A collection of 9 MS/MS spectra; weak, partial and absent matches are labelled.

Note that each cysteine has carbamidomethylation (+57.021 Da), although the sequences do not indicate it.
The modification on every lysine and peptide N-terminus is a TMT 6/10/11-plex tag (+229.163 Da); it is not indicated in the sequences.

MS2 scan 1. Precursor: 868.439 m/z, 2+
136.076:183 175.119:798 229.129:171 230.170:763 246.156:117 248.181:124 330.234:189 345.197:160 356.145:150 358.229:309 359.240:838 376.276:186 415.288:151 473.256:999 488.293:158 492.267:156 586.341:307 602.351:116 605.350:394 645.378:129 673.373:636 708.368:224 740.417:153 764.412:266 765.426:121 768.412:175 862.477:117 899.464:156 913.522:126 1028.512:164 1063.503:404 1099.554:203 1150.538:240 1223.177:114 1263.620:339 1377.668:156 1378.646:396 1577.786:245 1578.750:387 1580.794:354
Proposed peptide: QDLSPEEAYDLAR, 0.99
Modified residues: only the fixed ones | Protein: Proteasome subunit beta type-8 (Psmb8, P28064) | Observed mass: 1734.863 Da
Fragment annotation:
136.076 → Y immonium
175.119 → y1
229.129 → y2-NH3
230.170 → tag ion
246.156 → y2
330.234 → a1
356.145 → internal PEE
358.229 → b1
359.240 → y3
473.256 → b2
586.341 → b3
645.378 → a4
673.373 → b4
708.368 → y6
899.464 → b6
1028.512 → b7
1063.503 → y9
1099.554 → b8
1150.538 → y10
1263.620 → y11
1378.646 → y12

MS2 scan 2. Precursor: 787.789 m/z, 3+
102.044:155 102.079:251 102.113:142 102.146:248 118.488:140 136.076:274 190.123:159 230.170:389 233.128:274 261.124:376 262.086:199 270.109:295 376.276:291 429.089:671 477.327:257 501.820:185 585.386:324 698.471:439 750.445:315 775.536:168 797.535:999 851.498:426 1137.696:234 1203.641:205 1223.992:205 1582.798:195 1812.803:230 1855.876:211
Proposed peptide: IIELVPDGAPYITCITK, 0.90
Modified residues: only the fixed ones | Observed mass: 2360.345 Da
Fragment annotation:
136.076 → Y immonium
230.170 → tag ion
233.128 → internal PY-CO
261.124 → internal PY
262.086 → internal TC
270.109 → internal PDG
376.276 → y1
477.327 → y2
585.386 → b3
698.471 → b4
750.445 → y4
797.535 → b5
851.498 → y5

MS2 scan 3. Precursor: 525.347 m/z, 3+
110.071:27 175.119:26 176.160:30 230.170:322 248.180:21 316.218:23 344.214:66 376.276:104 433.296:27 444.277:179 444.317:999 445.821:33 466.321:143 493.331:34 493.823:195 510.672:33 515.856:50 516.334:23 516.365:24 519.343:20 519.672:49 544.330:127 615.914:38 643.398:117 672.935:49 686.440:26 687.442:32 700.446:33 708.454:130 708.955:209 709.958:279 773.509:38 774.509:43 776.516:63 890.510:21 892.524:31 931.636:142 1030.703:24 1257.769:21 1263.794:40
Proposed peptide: NTVVPTKK, 0.98
Modified residues: only the fixed ones | Protein: Endoplasmic reticulum chaperone BiP (Hspa5, P06761) | Observed mass: 1573.019 Da
Fragment annotation:
230.170 → tag ion
316.218 → a1
344.214 → b1
376.276 → y1
466.321 → y4^2
515.856 → y5^2
516.334 → a3
519.343 → precursor-H2O^3
519.672 → precursor-NH3^3
544.330 → b3
615.914 → y7^2
643.398 → b4
931.636 → y4
1030.703 → y5

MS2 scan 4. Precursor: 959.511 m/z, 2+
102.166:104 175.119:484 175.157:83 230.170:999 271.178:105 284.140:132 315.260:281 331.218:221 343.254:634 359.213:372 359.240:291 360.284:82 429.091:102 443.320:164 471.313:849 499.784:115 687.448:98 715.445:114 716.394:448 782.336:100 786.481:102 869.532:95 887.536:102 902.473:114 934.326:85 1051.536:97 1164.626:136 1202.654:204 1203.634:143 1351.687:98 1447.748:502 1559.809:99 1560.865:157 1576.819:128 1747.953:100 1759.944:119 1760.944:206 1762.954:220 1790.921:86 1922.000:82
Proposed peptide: LQPFATEADVEEALR, 0.99
Modified residues: only the fixed ones | Observed mass: 1917.007 Da
Fragment annotation:
175.119 → y1
230.170 → tag ion
271.178 → y2-NH3
315.260 → a1
343.254 → b1
359.240 → y3
443.320 → a2
471.313 → b2
687.448 → a4
715.445 → b4
716.394 → y6
786.481 → b5
887.536 → b6
902.473 → y8
1202.654 → b9
1559.809 → b12

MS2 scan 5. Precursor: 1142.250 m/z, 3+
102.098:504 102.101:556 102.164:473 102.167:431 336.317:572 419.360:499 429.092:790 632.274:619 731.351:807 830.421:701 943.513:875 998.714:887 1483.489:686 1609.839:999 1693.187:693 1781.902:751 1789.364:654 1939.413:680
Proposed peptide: DGDDVVILGVFQGVGDPGYLQYQDAANTLR, 0.60
Observed mass: 3423.728 Da
Fragment annotation:
632.274 → b4
731.351 → b5
830.421 → b6

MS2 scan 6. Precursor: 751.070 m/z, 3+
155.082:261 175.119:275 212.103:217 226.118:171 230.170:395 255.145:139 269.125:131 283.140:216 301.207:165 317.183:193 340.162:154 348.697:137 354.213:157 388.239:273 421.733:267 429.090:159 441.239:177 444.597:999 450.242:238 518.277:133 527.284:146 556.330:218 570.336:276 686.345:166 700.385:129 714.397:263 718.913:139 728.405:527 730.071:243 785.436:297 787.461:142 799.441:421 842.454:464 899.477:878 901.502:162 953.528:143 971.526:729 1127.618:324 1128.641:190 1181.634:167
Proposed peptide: ASPAGTAGGPGAGVATAGTGPVAAR, 0.99
Modified residues: only the fixed ones | Protein: Transcription initiation factor TFIID subunit 10 (Taf10, A6I7M8) | Observed mass: 2250.188 Da
Fragment annotation:
155.082 → internal GP
175.119 → y1
212.103 → internal GGP
226.118 → internal PAG
230.170 → tag ion
269.125 → internal GGPG
283.140 → internal AGGP
301.207 → b1
388.239 → b2
527.284 → y12-NH3^2
556.330 → b4
570.336 → y6
714.397 → b6
728.405 → y8
785.436 → b7
799.441 → y9
842.454 → b8
899.477 → b9
971.526 → y11
1127.618 → y13

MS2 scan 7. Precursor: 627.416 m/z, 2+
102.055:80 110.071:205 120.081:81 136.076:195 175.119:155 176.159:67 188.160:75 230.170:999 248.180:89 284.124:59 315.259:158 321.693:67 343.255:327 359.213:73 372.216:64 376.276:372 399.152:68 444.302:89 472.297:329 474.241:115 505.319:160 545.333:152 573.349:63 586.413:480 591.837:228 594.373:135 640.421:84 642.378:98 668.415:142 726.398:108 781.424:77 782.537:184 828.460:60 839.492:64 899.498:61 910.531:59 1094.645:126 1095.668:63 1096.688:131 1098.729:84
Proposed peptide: LEPVPLK, 0.90
Modified residues: only the fixed ones | Protein: Protein flightless-1 homolog (Flii, Q5RKI5) | Observed mass: 1252.817 Da
Fragment annotation:
102.055 → E immonium
230.170 → tag ion
315.259 → a1
343.255 → b1
376.276 → y1
444.302 → a2
472.297 → b2
586.413 → y3
640.421 → a4
668.415 → b4
782.537 → y5

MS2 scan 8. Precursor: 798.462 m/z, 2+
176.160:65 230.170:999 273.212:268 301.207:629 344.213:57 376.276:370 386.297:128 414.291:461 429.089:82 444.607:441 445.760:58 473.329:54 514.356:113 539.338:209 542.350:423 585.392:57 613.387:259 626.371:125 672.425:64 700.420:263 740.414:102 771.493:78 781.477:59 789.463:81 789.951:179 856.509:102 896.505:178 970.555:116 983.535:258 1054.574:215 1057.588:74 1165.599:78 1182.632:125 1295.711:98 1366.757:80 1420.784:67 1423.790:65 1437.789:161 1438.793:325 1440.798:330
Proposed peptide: ALQASVGNSYK, 0.99
Modified residues: only the fixed ones | Protein: Lysosome-associated membrane glycoprotein 1 (Lamp1, P14562) | Observed mass: 1594.909 Da
Fragment annotation:
230.170 → tag ion
273.212 → a1
301.207 → b1
376.276 → y1
386.297 → a2
414.291 → b2
514.356 → a3
539.338 → y2
542.350 → b3
585.392 → a4
613.387 → b4
626.371 → y3
672.425 → a5
700.420 → b5
740.414 → y4
781.477 → b6-H2O
789.463 → precursor-H2O^2
789.951 → precursor-NH3^2
856.509 → b7
896.505 → y6
970.555 → b8
983.535 → y7
1054.574 → y8
1057.588 → b9
1165.599 → y9-NH3
1182.632 → y9
1295.711 → y10

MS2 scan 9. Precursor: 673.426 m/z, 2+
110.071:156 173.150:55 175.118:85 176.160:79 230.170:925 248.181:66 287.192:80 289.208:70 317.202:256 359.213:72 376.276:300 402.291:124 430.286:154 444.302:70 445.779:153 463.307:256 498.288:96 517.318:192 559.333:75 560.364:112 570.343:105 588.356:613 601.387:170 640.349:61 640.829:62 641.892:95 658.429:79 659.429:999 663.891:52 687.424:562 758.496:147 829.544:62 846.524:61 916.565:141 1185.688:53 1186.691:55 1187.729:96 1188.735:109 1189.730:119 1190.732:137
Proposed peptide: SISAVPVSK, 0.99
Modified residues: only the fixed ones | Protein: Probable arginine--tRNA ligase, mitochondrial (Rars2, B0BNA3) | Observed mass: 1344.837 Da
Fragment annotation:
230.170 → tag ion
289.208 → a1
317.202 → b1
376.276 → y1
402.291 → a2
430.286 → b2
463.307 → y2
517.318 → b3
560.364 → a4
570.343 → b4-H2O
588.356 → b4
659.429 → y4
687.424 → b5
758.496 → y5
916.565 → y7

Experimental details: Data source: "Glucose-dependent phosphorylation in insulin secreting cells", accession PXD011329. organism=Rattus norvegicus. The study asks how glucose stimulation changes protein phosphorylation and kinase activity over time in insulin-secreting rat beta-cells. INS-1E cells were exposed to high glucose (16.7 mM) or kept at low glucose (2.5 mM) for 5, 30 and 60 min. Samples were TMT10plex-multiplexed, so each run holds several conditions, and both phospho-enriched and non-enriched fractions were analysed. The proteins had been digested by trypsin. The mass spectrometer used for acquisition was LTQ Orbitrap Elite.